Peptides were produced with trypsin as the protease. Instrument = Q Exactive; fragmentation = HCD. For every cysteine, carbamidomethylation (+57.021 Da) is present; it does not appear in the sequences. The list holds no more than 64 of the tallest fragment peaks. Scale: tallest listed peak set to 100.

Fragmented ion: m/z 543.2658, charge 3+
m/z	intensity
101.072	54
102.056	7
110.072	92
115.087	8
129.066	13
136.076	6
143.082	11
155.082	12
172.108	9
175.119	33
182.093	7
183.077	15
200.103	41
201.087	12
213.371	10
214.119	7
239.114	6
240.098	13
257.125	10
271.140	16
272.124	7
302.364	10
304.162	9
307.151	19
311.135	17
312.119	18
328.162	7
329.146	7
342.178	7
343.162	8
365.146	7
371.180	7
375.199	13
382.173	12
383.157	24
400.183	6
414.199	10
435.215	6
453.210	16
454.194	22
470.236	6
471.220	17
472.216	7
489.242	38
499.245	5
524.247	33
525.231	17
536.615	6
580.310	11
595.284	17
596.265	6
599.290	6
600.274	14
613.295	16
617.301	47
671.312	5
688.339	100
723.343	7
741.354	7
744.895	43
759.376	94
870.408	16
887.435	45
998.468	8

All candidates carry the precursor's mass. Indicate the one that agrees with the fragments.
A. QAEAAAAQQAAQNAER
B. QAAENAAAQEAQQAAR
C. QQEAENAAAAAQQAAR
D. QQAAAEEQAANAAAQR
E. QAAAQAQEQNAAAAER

A, i.e. QAEAAAAQQAAQNAER. b and y ions with a match: 14 for A, 4 for B, 2 for C, 6 for D and 7 for E.

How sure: 99%
Labelled peaks:
m/z 101.072: a1
m/z 102.056: E immonium
m/z 115.087: int(AA-CO)
m/z 143.082: int(AA)
m/z 172.108: a2
m/z 175.119: y1
m/z 182.093: b2-H2O
m/z 183.077: b2-NH3
m/z 200.103: b2
m/z 201.087: int(AE)
m/z 214.119: int(AAA)
m/z 257.125: int(QQ)
m/z 271.140: int(AAQ)
m/z 272.124: int(AEA)
m/z 304.162: y2
m/z 311.135: b3-H2O
m/z 312.119: b3-NH3
m/z 328.162: int(AQQ)
m/z 329.146: b3
m/z 342.178: int(AAAQ)
m/z 343.162: int(AEAA)
m/z 375.199: y3
m/z 382.173: b4-H2O
m/z 383.157: b4-NH3
m/z 400.183: b4
m/z 435.215: y8-H2O 2+
m/z 453.210: b5-H2O
m/z 454.194: b5-NH3
m/z 471.220: b5
m/z 472.216: y4-NH3
m/z 489.242: y4
m/z 499.245: y9-H2O 2+
m/z 524.247: b6-H2O
m/z 525.231: b6-NH3
m/z 595.284: b7-H2O
m/z 596.265: b7-NH3
m/z 599.290: y5-H2O
m/z 600.274: y5-NH3
m/z 613.295: b7
m/z 617.301: y5
m/z 671.312: y6-NH3
m/z 688.339: y6
m/z 723.343: b8-H2O
m/z 741.354: b8
m/z 759.376: y7
m/z 870.408: y8-NH3
m/z 887.435: y8
m/z 998.468: y9-NH3